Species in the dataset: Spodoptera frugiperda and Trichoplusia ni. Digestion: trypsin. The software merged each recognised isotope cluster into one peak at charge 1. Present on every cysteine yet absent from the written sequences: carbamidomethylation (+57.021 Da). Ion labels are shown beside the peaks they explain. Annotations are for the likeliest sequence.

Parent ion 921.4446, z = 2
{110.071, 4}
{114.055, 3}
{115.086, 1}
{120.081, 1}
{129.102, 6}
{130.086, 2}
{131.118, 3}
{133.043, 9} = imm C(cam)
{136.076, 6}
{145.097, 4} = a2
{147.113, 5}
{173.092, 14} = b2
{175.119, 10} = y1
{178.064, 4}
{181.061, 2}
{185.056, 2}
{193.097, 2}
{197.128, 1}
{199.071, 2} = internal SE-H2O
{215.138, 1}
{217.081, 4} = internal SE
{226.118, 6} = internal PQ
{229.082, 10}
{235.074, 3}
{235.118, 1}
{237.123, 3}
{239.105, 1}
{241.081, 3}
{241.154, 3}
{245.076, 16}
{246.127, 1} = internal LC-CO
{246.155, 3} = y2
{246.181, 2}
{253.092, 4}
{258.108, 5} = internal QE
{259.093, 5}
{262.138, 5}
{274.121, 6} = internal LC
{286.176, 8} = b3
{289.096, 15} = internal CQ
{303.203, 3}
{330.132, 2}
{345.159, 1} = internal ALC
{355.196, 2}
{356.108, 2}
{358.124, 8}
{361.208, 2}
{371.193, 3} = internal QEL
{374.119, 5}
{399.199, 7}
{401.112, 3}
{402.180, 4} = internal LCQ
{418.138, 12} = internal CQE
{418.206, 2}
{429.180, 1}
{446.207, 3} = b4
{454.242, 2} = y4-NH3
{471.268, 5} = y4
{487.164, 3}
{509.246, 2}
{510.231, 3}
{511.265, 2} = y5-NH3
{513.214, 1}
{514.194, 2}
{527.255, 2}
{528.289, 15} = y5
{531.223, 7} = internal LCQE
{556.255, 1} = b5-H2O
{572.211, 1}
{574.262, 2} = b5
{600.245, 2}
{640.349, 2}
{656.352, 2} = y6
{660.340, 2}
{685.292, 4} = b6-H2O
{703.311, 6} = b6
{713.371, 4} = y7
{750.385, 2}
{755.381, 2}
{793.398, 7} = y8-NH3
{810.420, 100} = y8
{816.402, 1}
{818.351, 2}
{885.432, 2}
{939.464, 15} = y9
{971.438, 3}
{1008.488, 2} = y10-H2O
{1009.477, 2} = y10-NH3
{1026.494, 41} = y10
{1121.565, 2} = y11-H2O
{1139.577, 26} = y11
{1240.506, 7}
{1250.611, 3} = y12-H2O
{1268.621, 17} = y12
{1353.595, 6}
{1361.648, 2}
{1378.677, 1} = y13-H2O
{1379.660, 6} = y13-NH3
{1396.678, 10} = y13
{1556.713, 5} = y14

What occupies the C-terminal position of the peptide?
R, that is, arginine.

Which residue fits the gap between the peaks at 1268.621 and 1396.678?
The residue mass of glutamine (Q) is 128.059, which matches the gap of 128.057.

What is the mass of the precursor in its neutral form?
Using (m/z − 1.00728) × 2, the mass is 1840.875 Da.

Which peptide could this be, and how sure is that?
TALCQELSEPGQGPQAR
Match probability: 0.99
Could also be: none

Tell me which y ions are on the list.
y1, y2, y4, y5, y6, y7, y8, y9, y10, y11, y12, y13 and y14.

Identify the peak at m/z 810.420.
The ion at m/z 810.420 is y8, corresponding to the last 8 residues (PGQGPQAR), charge 1+.